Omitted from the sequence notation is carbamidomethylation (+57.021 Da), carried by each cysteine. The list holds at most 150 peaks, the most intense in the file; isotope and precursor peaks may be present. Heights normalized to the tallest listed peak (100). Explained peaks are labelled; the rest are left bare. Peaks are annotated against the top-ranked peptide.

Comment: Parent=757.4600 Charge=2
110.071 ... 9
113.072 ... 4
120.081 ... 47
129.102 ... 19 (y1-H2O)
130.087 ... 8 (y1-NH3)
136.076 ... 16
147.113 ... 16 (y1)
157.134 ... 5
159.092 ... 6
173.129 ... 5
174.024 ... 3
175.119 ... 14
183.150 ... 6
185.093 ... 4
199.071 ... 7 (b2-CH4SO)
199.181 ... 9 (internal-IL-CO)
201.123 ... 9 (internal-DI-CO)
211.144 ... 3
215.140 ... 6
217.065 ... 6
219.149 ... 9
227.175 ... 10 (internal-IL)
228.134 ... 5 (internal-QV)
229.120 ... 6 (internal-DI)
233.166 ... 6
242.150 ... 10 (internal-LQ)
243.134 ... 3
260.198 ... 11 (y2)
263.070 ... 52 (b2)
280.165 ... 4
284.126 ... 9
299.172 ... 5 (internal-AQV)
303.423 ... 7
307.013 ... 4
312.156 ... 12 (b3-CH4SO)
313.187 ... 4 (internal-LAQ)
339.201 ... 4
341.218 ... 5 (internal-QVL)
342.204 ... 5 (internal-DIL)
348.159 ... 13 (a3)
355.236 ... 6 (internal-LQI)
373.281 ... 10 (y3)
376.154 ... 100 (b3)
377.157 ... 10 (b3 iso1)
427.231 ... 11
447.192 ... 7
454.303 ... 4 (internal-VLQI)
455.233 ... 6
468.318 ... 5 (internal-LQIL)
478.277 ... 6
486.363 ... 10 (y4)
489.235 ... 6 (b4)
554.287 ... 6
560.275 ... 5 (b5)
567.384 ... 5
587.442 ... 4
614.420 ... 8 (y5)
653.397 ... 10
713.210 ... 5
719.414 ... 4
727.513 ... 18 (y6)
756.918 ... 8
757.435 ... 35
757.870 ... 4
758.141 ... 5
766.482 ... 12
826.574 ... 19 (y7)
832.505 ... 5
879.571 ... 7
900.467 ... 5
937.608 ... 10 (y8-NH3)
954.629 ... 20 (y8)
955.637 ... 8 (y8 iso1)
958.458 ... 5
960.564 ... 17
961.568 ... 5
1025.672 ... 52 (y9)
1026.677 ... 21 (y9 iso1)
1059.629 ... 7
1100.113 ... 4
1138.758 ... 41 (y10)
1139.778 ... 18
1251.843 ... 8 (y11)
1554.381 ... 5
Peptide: M(ox)DILAQVLQILLK [high]
Mods: oxidation on M1; Formula: C69H124N16O19S; Theoretical neutral mass: 1512.8949 Da; Precursor mass error: +6.9 ppm; Protein match: Cullin-1 (CUL1, Q13616); Neutral mass: 1512.905 Da

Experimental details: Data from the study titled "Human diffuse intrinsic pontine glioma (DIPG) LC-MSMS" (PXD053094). The sample under study is from Homo sapiens. The study examines how H3.3K27M oncohistones drive CREB5/ID1 expression to sustain stem-like states in diffuse intrinsic pontine glioma cells, and how CREB5 cooperates with BRG1. Flag-tag immunoprecipitation coupled with mass spectrometry was used to identify interaction partners of a Flag-tagged bait, compared with an empty-vector control. Sample conditions: material: anti-Flag immunoprecipitate from whole-cell lysate; extract: Flag affinity pull-down, SDS-PAGE gel bands. Enzyme used for proteolysis: trypsin. Spectra from Q Exactive HF, fragmentation method HCD.